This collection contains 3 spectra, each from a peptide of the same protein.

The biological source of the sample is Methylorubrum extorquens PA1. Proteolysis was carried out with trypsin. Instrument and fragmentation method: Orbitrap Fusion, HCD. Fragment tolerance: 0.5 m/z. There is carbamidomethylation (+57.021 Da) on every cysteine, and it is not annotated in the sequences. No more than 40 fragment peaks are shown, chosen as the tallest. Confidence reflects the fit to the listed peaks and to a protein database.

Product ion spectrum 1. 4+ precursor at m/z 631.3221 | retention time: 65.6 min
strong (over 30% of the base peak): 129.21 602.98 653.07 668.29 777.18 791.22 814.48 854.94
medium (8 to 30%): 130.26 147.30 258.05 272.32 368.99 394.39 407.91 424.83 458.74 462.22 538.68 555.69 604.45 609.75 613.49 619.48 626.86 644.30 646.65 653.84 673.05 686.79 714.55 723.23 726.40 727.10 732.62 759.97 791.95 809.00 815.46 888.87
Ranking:
* RAYDRADLDLDFEKPAAEWIK (99%)
Annotation: 653.07: b11^2 | 791.22: b13^2 | 129.21: a1 | 814.48: y7 | 854.94: b14^2 | 602.98: b15^3 | 609.75: y10^2 | 424.83: b7^2 | 815.46: y7 M+1 | 538.68: b9^2 | 726.40: b12^2 | 407.91: y7^2 | 147.30: y1

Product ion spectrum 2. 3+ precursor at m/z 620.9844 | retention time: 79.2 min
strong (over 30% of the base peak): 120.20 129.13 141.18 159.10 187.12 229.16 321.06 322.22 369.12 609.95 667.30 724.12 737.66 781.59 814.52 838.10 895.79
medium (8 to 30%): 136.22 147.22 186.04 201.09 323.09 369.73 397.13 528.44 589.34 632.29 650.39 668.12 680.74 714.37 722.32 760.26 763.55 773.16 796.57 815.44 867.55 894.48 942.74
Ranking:
* ADLDLDFEKPAAEWIK (99%)
Annotation: 781.59: y13^2 | 724.12: y12^2 | 838.10: y14^2 | 120.20: immonium F | 129.13: y1-H2O | 814.52: y7 | 609.95: y10^2 | 187.12: b2 | 159.10: immonium W | 895.79: y15^2 | 667.30: y11^2 | 147.22: y1 | 815.44: y7 M+1 | 942.74: y8 | 528.44: b5 | 796.57: y7-H2O | 397.13: b4-H2O

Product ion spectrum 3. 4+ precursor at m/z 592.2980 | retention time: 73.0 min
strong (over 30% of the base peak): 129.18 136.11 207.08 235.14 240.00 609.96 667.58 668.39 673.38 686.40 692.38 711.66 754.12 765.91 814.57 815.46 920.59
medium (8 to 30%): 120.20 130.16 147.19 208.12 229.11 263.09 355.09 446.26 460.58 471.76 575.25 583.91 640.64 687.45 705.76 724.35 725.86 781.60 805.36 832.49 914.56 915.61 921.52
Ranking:
* AYDRADLDLDFEKPAAEWIK (99%)
Annotation: 667.58: y11^2 | 814.57: y7 | 136.11: immonium Y | 920.59: b8 | 692.38: b6 | 129.18: y1-H2O | 207.08: a2 | 609.96: y10^2 | 765.91: y19^3 | 815.46: y7 M+1 | 711.66: y18^3 | 235.14: b2 | 673.38: y17^3 | 724.35: y12^2 | 120.20: immonium F | 471.76: y8^2 | 147.19: y1 | 781.60: y13^2 | 921.52: b8 M+1 | 575.25: y4 or b10^2 | 805.36: b7 | 446.26: y3

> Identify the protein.
Sulfite reductase [NADPH] flavoprotein alpha-component (Mchl_2512, B7L0Y3).

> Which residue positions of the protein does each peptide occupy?
RAYDRADLDLDFEKPAAEWIK (186-206), AYDRADLDLDFEKPAAEWIK (187-206), ADLDLDFEKPAAEWIK (191-206).

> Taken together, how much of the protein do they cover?
Of 595 residues, they cover 21 (4%).